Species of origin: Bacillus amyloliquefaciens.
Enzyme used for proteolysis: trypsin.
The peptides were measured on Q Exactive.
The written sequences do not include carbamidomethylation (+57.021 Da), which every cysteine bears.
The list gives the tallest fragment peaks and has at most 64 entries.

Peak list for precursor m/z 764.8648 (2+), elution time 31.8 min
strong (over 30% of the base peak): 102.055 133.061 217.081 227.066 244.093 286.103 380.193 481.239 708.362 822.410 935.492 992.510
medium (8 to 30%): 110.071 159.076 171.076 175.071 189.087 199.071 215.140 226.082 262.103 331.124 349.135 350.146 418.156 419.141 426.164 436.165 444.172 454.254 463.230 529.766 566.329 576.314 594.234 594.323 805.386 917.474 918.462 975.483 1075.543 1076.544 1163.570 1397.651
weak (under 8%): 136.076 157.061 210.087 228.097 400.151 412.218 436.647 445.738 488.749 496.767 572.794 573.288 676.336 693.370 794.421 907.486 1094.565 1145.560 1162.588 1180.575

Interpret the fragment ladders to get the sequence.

Given a precursor m/z of 764.8648 and a charge of 2+, the neutral mass equals 1527.715 Da.

The y series goes from the C-terminus, and its starting value is water plus a proton (19.018):
y1 133.061: +114.043 = N
y2 262.103: +129.042 = E
y3 349.135: +87.032 = S
y4 436.165: +87.030 = S
y6 594.234: +158.069 = possibly A + S, or G + T (order not shown)
From the final y ion to the whole peptide (MH+): 934.49 = a gap, not read here

Stepping through the b ions from the N-terminus, beginning from a proton (1.007):
b? 380.193: +379.186 = a gap, not read here
b? 481.239: +101.046 = T
b? 594.323: +113.084 = L/I
b? 708.362: +114.039 = N
b? 822.410: +114.048 = N
b? 935.492: +113.082 = L/I
b? 992.510: +57.018 = G
b? 1180.575: +188.065 = possibly G + M, or S + T (order not shown)
Subtracting water and the last b ion from MH+: 330.14 = a gap, not read here

From b 992.510, y 436.165 and the neutral mass: 101.05 = T

So far the sequence reads {379.186}TLNNLGTSSEN, with masses in place of the unread parts. L = Leu or Ile.

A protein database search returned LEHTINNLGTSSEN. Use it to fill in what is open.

379.186: LEH, 379.186 by calculation
Its calculated mass is 1527.717 Da, and the precursor gives 1527.715.

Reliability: high
Interpreted peaks:
m/z 102.06: E immonium
m/z 110.07: H immonium
m/z 133.06: y1
m/z 157.06: internal SS-18
m/z 159.08: internal GT
m/z 171.08: internal TS-18
m/z 175.07: internal SS
m/z 189.09: internal TS
m/z 199.07: internal SE-18
m/z 215.14: a2
m/z 217.08: internal SE
m/z 244.09: y2-18
m/z 262.10: y2
m/z 331.12: y3-18
m/z 349.14: y3
m/z 380.19: b3
m/z 418.16: y4-18
m/z 419.14: y4-17
m/z 436.17: y4
m/z 463.23: b4-18
m/z 481.24: b4
m/z 496.77: b9^2
m/z 566.33: a5
m/z 576.31: b5-18
m/z 594.23: y6
m/z 594.32: b5
m/z 708.36: b6
m/z 805.39: b7-17
m/z 822.41: b7
m/z 917.47: b8-18
m/z 918.46: b8-17
m/z 935.49: b8
m/z 975.48: b9-17
m/z 992.51: b9
m/z 1075.54: b10-18
m/z 1076.54: b10-17
m/z 1162.59: b11-18
m/z 1163.57: b11-17
m/z 1180.58: b11